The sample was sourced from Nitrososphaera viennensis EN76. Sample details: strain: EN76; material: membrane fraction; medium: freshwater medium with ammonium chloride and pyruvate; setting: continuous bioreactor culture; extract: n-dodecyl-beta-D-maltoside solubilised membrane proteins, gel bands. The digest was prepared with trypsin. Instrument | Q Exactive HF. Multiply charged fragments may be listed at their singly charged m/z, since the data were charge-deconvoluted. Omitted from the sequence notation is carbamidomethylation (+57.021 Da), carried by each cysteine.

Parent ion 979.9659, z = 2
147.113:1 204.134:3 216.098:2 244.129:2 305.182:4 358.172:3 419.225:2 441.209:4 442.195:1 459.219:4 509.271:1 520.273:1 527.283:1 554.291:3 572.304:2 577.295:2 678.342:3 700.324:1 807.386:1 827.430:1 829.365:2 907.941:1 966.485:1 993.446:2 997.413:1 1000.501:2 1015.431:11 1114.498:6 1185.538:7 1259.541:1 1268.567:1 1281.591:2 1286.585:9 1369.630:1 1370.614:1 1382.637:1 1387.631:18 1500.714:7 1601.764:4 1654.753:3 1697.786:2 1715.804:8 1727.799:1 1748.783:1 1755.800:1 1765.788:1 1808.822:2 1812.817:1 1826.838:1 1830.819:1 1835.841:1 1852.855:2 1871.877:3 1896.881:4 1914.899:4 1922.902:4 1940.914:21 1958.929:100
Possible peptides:
  SGVNTLTTAVGEETGTNTGK plus a sodium ion in place of a proton (+21.982 Da), site not determined, 90%
Neutral mass: 1957.917 Da
Fragment annotation:
y1: 147.113
y2: 204.134
y3: 305.182
y4: 419.225
y5: 520.273
y6: 577.295
y7: 678.342
y8: 807.386
y10: 1015.431
y11: 1114.498
y12: 1185.538
y13: 1286.585
y14: 1387.631
y15: 1500.714
y16: 1601.764
y17: 1715.804
y18^2: 907.941
b3: 244.129
b4: 358.172
b5: 459.219
b6: 572.304
b13: 1281.591
b14: 1382.637
b17: 1654.753
b18: 1755.800
b19: 1812.817
y10-H2O: 997.413
y13-H2O: 1268.567
y14-H2O: 1369.630
y14-NH3: 1370.614
y17-H2O: 1697.786
b5-H2O: 441.209
b5-NH3: 442.195
b6-H2O: 554.291
b9-H2O: 827.430
a18: 1727.799
precursor: 1958.929
internal NT: 216.098